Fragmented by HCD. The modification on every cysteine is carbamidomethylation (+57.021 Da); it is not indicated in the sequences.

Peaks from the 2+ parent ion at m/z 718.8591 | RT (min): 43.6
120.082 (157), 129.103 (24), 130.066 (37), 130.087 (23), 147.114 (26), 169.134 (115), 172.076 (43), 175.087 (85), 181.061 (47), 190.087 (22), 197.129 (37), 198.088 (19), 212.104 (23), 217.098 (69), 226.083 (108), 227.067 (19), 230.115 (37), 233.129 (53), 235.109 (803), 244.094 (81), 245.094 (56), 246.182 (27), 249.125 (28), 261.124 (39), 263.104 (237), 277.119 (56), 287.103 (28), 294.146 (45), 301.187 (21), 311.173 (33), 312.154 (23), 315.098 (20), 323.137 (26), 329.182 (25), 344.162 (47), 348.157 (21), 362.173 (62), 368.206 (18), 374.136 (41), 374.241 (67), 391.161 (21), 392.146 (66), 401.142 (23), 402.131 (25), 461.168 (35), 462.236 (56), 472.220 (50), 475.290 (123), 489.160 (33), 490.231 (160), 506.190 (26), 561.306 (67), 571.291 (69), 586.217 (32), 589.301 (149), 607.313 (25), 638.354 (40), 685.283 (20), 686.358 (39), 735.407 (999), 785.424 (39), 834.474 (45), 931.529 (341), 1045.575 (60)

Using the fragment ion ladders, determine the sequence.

Charge 2+ and m/z 718.8591 put the neutral mass of the precursor at 1435.704 Da.

y ladder from the C-terminus, baseline water + proton = 19.018:
y1 147.114: +128.096 = K
y2 246.182: +99.068 = V
y? 374.241: +128.059 = tentatively Q, or A + G, order unknown
y? 475.290: +101.049 = T
y? 638.354: +163.064 = Y
y? 735.407: +97.053 = P
y? 834.474: +99.067 = V
y? 931.529: +97.055 = P
y? 1045.575: +114.046 = N
Final y -> MH+: 391.14 = residues not identified by this step

b ladder as read from the N-terminus, with a proton (1.007) as the base:
b2 263.104: +262.097 = tentatively D + F, or M + M, order unknown
b3 392.146: +129.042 = E
b4 506.190: +114.044 = N

From these steps alone: [262.097 Da]ENPVPYT[128.059 Da]VK.

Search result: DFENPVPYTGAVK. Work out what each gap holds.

DF accounts for the 262.097 gap (calc. 262.095).
GA accounts for the 128.059 gap (calc. 128.059).
Whole peptide: calculated 1435.698 Da, measured 1435.704.

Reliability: secure
Peak labels:
mz,ion
147.114,y1 +K
246.182,y2 +V
374.241,y4 +GA
475.290,y5 +T
638.354,y6 +Y
735.407,y7 +P
368.206,y7²⁺
834.474,y8 +V
931.529,y9 +P
1045.575,y10 +N
263.104,b2 +DF
392.146,b3 +E
506.190,b4 +N
129.103,y1-H2O
130.087,y1-NH3
245.094,b2-H2O
374.136,b3-H2O
489.160,b4-NH3
586.217,b5-NH3
685.283,b6-NH3
235.109,a2
169.134,int(PV-CO)
197.129,int(PV)
212.104,int(NP)
226.083,int(EN-H2O)
230.115,int(TGA)
233.129,int(PY-CO)
244.094,int(EN)
249.125,int(FE-CO)
261.124,int(PY)
277.119,int(FE)
311.173,int(NPV)
329.182,int(TGAV)
344.162,int(PYT-H2O)
362.173,int(PYT)
391.161,int(FEN)
490.231,int(PYTGA)
589.301,int(PYTGAV)
120.082,immonium F